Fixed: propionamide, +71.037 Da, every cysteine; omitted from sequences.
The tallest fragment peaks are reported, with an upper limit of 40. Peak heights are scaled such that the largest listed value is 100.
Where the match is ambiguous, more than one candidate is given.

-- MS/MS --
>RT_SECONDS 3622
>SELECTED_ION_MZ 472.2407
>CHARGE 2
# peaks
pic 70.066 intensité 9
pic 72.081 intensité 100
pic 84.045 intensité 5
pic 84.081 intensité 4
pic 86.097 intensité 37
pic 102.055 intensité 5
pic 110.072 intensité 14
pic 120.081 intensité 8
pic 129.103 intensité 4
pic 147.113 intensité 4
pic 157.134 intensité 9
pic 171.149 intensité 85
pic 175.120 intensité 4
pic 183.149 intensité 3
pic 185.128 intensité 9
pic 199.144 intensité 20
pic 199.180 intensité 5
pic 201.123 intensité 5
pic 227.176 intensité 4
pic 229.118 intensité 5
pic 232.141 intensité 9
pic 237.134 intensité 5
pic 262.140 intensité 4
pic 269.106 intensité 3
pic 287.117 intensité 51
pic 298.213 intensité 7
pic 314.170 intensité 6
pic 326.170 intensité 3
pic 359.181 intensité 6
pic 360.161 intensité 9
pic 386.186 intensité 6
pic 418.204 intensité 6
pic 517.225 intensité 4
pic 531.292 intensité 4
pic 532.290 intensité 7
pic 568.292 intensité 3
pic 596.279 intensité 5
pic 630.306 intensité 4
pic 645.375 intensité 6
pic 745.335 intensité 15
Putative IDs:
- VVDLMVHM, very high, 99%
Modifications: none
Molecular formula: C41H70N10O11S2
Precursor mass error: +0.2 ppm
Explained intensity: 73%
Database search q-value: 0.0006
Measured neutral mass: 942.467 Da
Peak identities: imm(V) (72.081); imm(L/I) (86.097); imm(H) (110.072); a2 (171.149); b2 (199.144); int(DL-CO) (201.123); int(DL) (229.118); int(VH) (237.134); y2-H2O (269.106); y2 (287.117); b3 (314.170); int(DLM) (360.161); y3 (386.186); y4 (517.225); y5 (630.306); y6 (745.335)

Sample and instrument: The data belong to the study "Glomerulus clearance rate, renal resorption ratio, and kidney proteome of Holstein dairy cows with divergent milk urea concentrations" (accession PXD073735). The sample derives from Bos taurus. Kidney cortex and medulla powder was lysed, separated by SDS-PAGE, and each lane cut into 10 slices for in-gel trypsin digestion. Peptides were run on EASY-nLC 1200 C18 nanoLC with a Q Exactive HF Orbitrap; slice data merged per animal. Experimental condition: strain: German Holstein; material: kidney cortex and medulla; medium: total mixed ration, 15% crude protein. The protease used was trypsin. Spectrometer: Q Exactive HF.